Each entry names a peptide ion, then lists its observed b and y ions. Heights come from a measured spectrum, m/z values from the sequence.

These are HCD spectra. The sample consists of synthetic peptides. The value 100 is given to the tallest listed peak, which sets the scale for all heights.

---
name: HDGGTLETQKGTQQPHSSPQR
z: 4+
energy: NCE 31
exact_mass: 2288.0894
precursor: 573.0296
msms:
  - [175.119, 10, "y1"]
  - [253.093, 26, "b2"]
  - [356.180, 8, "y6(2+)"]
  - [400.230, 9, "y3"]
  - [404.707, 31, "y7(2+)"]
  - [450.901, 22, "y12(3+)"]
  - [468.184, 12, "b5"]
  - [487.262, 26, "y4"]
  - [527.269, 40, "y14(3+)"]
  - [570.284, 13, "y15(3+)"]
  - [572.608, 35, "b16(3+)"]
  - [574.294, 57, "y5"]
  - [581.268, 25, "b6"]
  - [601.619, 14, "b17(3+)"]
  - [611.800, 100, "y11(2+)"]
  - [630.629, 11, "b18(3+)"]
  - [675.847, 70, "y12(2+)"]
  - [677.323, 12, "b13(2+)"]
  - [679.675, 54, "y19(3+)"]
  - [710.310, 51, "b7"]
  - [718.017, 41, "y20(3+)"]
  - [739.877, 14, "y13(2+)"]
  - [790.400, 33, "y14(2+)"]
  - [808.406, 52, "y7"]
  - [811.358, 16, "b8"]
  - [939.417, 21, "b9"]

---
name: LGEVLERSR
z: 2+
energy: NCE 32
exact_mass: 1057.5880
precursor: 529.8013
msms:
  - [171.113, 37, "b2"]
  - [175.119, 28, "y1"]
  - [262.151, 9, "y2"]
  - [300.155, 76, "b3"]
  - [330.693, 7, "y5(2+)"]
  - [380.227, 100, "y6(2+)"]
  - [399.224, 27, "b4"]
  - [399.229, 27, "b7(2+)"]
  - [418.252, 33, "y3"]
  - [444.749, 20, "y7(2+)"]
  - [473.259, 59, "y8(2+)"]
  - [547.295, 9, "y4"]
  - [660.379, 19, "y5"]
  - [797.452, 11, "b7"]
  - [884.484, 8, "b8"]
  - [945.511, 19, "y8"]

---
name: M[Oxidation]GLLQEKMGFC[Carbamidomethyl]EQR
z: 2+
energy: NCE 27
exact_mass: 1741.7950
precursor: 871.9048
msms:
  - [175.119, 23, "y1"]
  - [205.064, 14, "b2"]
  - [303.178, 22, "y2"]
  - [318.148, 64, "b3"]
  - [431.232, 18, "b4"]
  - [656.792, 20, "y10(2+)"]
  - [688.333, 17, "b6"]
  - [713.334, 52, "y11(2+)"]
  - [796.341, 91, "y6"]
  - [927.381, 100, "y7"]
  - [1055.476, 79, "y8"]
  - [1184.519, 30, "y9"]
  - [1312.577, 30, "y10"]
  - [1425.661, 16, "y11"]

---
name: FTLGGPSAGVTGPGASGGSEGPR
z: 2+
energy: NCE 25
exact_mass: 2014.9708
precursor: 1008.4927
msms:
  - [175.119, 2, "y1"]
  - [249.123, 7, "b2"]
  - [272.172, 5, "y2"]
  - [329.193, 17, "y3"]
  - [362.207, 1, "b3"]
  - [419.229, 4, "b4"]
  - [458.236, 12, "y4"]
  - [476.250, 7, "b5"]
  - [486.231, 1, "y11(2+)"]
  - [545.268, 4, "y5"]
  - [565.265, 1, "y13(2+)"]
  - [573.303, 2, "b6"]
  - [602.289, 7, "y6"]
  - [614.799, 1, "y14(2+)"]
  - [659.311, 17, "y7"]
  - [660.335, 8, "b7"]
  - [678.829, 2, "y16(2+)"]
  - [731.372, 20, "b8"]
  - [746.343, 29, "y8"]
  - [770.871, 78, "y18(2+)"]
  - [788.394, 10, "b9"]
  - [799.382, 45, "y19(2+)"]
  - [817.380, 6, "y9"]
  - [827.893, 51, "y20(2+)"]
  - [874.401, 5, "y10"]
  - [884.435, 54, "y21(2+)"]
  - [887.462, 25, "b10"]
  - [934.958, 5, "y22(2+)"]
  - [971.454, 54, "y11"]
  - [988.510, 17, "b11"]
  - [1028.476, 83, "y12"]
  - [1045.531, 10, "b12"]
  - [1129.523, 100, "y13"]
  - [1142.584, 1, "b13"]
  - [1199.605, 1, "b14"]
  - [1228.592, 16, "y14"]
  - [1270.643, 7, "b15"]
  - [1285.613, 85, "y15"]
  - [1356.650, 18, "y16"]
  - [1357.675, 9, "b16"]
  - [1414.696, 1, "b17"]
  - [1443.682, 5, "y17"]
  - [1540.735, 19, "y18"]
  - [1597.756, 7, "y19"]
  - [1654.778, 9, "y20"]
  - [1687.792, 2, "b20"]
  - [1767.862, 1, "y21"]

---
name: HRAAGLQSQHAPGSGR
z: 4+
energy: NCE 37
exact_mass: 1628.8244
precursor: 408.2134
msms:
  - [147.587, 3, "b2(2+)"]
  - [175.119, 13, "y1"]
  - [218.624, 2, "b4(2+)"]
  - [237.127, 17, "y5(2+)"]
  - [247.135, 7, "b5(2+)"]
  - [294.167, 4, "b2"]
  - [303.677, 11, "b6(2+)"]
  - [319.172, 5, "y3"]
  - [367.706, 40, "b7(2+)"]
  - [376.194, 26, "y4"]
  - [411.222, 20, "b8(2+)"]
  - [436.242, 4, "b4"]
  - [473.247, 100, "y5"]
  - [475.252, 7, "b9(2+)"]
  - [493.263, 27, "b5"]
  - [544.284, 17, "y6"]
  - [606.347, 22, "b6"]
  - [681.343, 5, "y7"]
  - [734.406, 10, "b7"]
  - [821.438, 4, "b8"]
  - [949.496, 6, "b9"]

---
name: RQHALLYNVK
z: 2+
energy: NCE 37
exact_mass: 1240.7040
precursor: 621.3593
msms:
  - [147.113, 64, "y1"]
  - [246.181, 35, "y2"]
  - [285.167, 6, "b2"]
  - [303.677, 81, "b5(2+)"]
  - [360.219, 100, "b6(2+)"]
  - [360.224, 100, "y3"]
  - [422.226, 15, "b3"]
  - [441.751, 28, "b7(2+)"]
  - [493.263, 39, "b4"]
  - [498.772, 31, "b8(2+)"]
  - [523.287, 12, "y4"]
  - [548.307, 7, "b9(2+)"]
  - [606.347, 82, "b5"]
  - [636.372, 5, "y5"]
  - [719.431, 93, "b6"]
  - [749.456, 2, "y6"]
  - [820.493, 2, "y7"]
  - [882.494, 45, "b7"]
  - [996.537, 77, "b8"]
  - [1095.606, 8, "b9"]

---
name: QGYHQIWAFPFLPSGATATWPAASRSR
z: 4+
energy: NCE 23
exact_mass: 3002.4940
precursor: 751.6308
msms:
  - [175.119, 1, "y1"]
  - [262.151, 1, "y2"]
  - [372.709, 1, "y7(2+)"]
  - [457.219, 2, "b7(2+)"]
  - [465.749, 1, "y8(2+)"]
  - [492.738, 11, "b8(2+)"]
  - [505.284, 1, "y4"]
  - [505.927, 24, "y15(3+)"]
  - [516.273, 1, "y9(2+)"]
  - [543.622, 3, "y16(3+)"]
  - [551.791, 1, "y10(2+)"]
  - [566.272, 9, "b9(2+)"]
  - [602.315, 1, "y11(2+)"]
  - [614.268, 1, "b5"]
  - [614.799, 8, "b10(2+)"]
  - [624.995, 29, "y18(3+)"]
  - [637.834, 1, "y12(2+)"]
  - [666.344, 3, "y13(2+)"]
  - [674.018, 6, "y19(3+)"]
  - [688.333, 10, "b11(2+)"]
  - [709.860, 4, "y14(2+)"]
  - [727.352, 2, "b6"]
  - [744.411, 1, "y7"]
  - [744.875, 7, "b12(2+)"]
  - [758.387, 100, "y15(2+)"]
  - [793.401, 1, "b13(2+)"]
  - [814.929, 9, "y16(2+)"]
  - [888.463, 7, "y17(2+)"]
  - [913.432, 1, "b7"]
  - [930.490, 1, "y8"]
  - [936.989, 34, "y18(2+)"]
  - [959.152, 1, "y26(3+)"]
  - [984.469, 7, "b8"]
  - [1010.524, 2, "y19(2+)"]
  - [1046.042, 1, "y20(2+)"]
  - [1131.537, 13, "b9"]
  - [1375.658, 1, "b11"]
  - [1488.742, 1, "b12"]

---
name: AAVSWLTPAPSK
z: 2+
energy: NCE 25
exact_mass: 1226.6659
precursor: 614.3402
msms:
  - [143.081, 25, "b2"]
  - [147.113, 3, "y1"]
  - [234.145, 3, "y2"]
  - [242.150, 42, "b3"]
  - [329.182, 31, "b4"]
  - [331.198, 47, "y3"]
  - [357.213, 1, "y7(2+)"]
  - [402.235, 6, "y4"]
  - [450.253, 11, "y8(2+)"]
  - [493.769, 8, "y9(2+)"]
  - [499.287, 78, "y5"]
  - [515.261, 14, "b5"]
  - [543.303, 15, "y10(2+)"]
  - [578.822, 2, "y11(2+)"]
  - [600.335, 100, "y6"]
  - [628.345, 13, "b6"]
  - [713.419, 81, "y7"]
  - [729.393, 8, "b7"]
  - [826.446, 1, "b8"]
  - [897.483, 4, "b9"]
  - [899.499, 42, "y8"]
  - [986.531, 77, "y9"]
  - [994.536, 1, "b10"]
  - [1081.568, 1, "b11"]
  - [1085.599, 10, "y10"]
  - [1156.636, 1, "y11"]

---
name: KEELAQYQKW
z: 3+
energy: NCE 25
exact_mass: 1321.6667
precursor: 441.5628
msms:
  - [205.097, 54, "y1"]
  - [258.145, 7, "b2"]
  - [286.158, 12, "b5(2+)"]
  - [312.661, 15, "y4(2+)"]
  - [333.192, 43, "y2"]
  - [387.187, 19, "b3"]
  - [461.251, 24, "y3"]
  - [500.271, 100, "b4"]
  - [571.309, 74, "b5"]
  - [624.314, 64, "y4"]
  - [699.367, 29, "b6"]
  - [752.373, 18, "y5"]
  - [990.489, 5, "b8"]

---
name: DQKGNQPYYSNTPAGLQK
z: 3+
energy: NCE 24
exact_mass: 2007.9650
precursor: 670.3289
msms:
  - [147.113, 2, "y1"]
  - [244.093, 5, "b2"]
  - [275.171, 2, "y2"]
  - [307.187, 10, "y6(2+)"]
  - [336.159, 6, "b6(2+)"]
  - [384.685, 5, "b7(2+)"]
  - [466.217, 8, "b8(2+)"]
  - [539.780, 5, "y10(2+)"]
  - [547.749, 8, "b9(2+)"]
  - [591.265, 5, "b10(2+)"]
  - [613.367, 29, "y6"]
  - [669.838, 100, "y12(2+)"]
  - [671.311, 34, "b6"]
  - [698.810, 8, "b12(2+)"]
  - [714.414, 9, "y7"]
  - [828.457, 11, "y8"]
  - [915.489, 26, "y9"]
  - [931.427, 11, "b8"]
  - [1078.553, 18, "y10"]